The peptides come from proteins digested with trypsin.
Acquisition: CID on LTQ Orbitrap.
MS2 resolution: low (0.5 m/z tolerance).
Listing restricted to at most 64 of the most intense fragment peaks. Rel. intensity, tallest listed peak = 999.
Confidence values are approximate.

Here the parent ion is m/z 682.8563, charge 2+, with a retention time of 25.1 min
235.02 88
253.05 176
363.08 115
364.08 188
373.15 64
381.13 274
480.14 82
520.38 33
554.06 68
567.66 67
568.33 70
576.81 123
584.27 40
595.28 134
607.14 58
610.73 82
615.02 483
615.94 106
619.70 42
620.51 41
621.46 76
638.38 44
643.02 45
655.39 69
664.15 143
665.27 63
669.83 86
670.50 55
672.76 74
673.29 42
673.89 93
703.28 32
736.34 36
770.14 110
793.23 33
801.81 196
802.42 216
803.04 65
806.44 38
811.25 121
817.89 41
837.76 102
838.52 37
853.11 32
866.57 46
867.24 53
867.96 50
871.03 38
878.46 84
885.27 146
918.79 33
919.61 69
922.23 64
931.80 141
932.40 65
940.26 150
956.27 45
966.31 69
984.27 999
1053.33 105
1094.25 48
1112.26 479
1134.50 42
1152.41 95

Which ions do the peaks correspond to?
235.02 (y(2)-H2O+) | 253.05 (y(2)+) | 363.08 (y(3)-H2O+) | 364.08 (y(3)-NH3+) | 381.13 (y(3)+) | 480.14 (y(4)+) | 554.06 (b(5)+) | 576.81 (y(10)++) | 595.28 (y(5)+) | 664.15 (y(6)-H2O+) | 673.89 (prec-H2O++) | 770.14 (b(7)+) | 793.23 (y(7)-H2O+) | 811.25 (y(7)+) | 867.24 (b(8)-H2O+) | 885.27 (b(8)+) | 922.23 (y(8)-H2O+) | 940.26 (y(8)+) | 966.31 (b(9)-H2O+) | 984.27 (b(9)+) | 1053.33 (y(9)+) | 1112.26 (b(10)+) | 1134.50 (y(10)-H2O+) | 1152.41 (y(10)+)

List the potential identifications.
LVVLEESDVQPH
Certainty: 0.99

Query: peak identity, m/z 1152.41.
The peak at m/z 1152.41 is y(10)+: the last 10 residues (VLEESDVQPH), charge 1+.

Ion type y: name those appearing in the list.
y2, y3, y4, y5, y7, y8, y9 and y10.

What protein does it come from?
Vng6296c (VNG_6296C, Q9HHP4, Halobacterium salinarum), residues 286 to 297.